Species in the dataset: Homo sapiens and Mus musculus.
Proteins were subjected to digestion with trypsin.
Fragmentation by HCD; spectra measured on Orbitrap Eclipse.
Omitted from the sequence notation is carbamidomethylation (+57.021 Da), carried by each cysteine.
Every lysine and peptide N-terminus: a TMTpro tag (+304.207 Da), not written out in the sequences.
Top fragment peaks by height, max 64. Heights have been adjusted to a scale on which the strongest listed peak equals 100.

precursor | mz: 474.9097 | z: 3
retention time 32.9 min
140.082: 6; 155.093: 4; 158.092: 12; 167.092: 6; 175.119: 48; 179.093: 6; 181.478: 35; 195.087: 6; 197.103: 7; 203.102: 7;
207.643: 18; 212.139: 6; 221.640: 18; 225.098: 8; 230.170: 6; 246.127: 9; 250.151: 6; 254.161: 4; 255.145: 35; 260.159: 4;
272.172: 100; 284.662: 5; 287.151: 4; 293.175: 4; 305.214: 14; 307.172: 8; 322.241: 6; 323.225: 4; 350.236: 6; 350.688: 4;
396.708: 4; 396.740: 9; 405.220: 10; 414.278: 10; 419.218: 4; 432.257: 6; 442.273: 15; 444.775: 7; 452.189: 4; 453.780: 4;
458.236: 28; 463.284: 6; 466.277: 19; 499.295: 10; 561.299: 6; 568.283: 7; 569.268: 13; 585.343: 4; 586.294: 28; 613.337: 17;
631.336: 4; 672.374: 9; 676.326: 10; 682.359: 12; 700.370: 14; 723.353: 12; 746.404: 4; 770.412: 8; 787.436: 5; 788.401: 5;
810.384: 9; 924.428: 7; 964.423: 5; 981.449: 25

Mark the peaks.
* 158.09 = y1-NH3
* 175.12 = y1
* 197.10 = internal-SH-CO
* 221.64 = b1^2
* 225.10 = internal-SH
* 250.15 = b2^2
* 254.16 = y2-H2O
* 255.15 = y2-NH3
* 272.17 = y2
* 305.21 = whole tag
* 307.17 = b3^2
* 350.69 = b4^2
* 414.28 = a1
* 419.22 = b5^2
* 442.27 = b1
* 452.19 = internal-HQGE
* 458.24 = y4
* 499.30 = b2
* 568.28 = y5-H2O
* 569.27 = y5-NH3
* 585.34 = a3
* 586.29 = y5
* 613.34 = b3
* 672.37 = a4
* 682.36 = b4-H2O
* 700.37 = b4
* 723.35 = y6
* 810.38 = y7
* 924.43 = y8
* 964.42 = y9-NH3
* 981.45 = y9

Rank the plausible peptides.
{"HGNSHQGEPR": "99%"}

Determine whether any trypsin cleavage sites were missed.
Count: 0.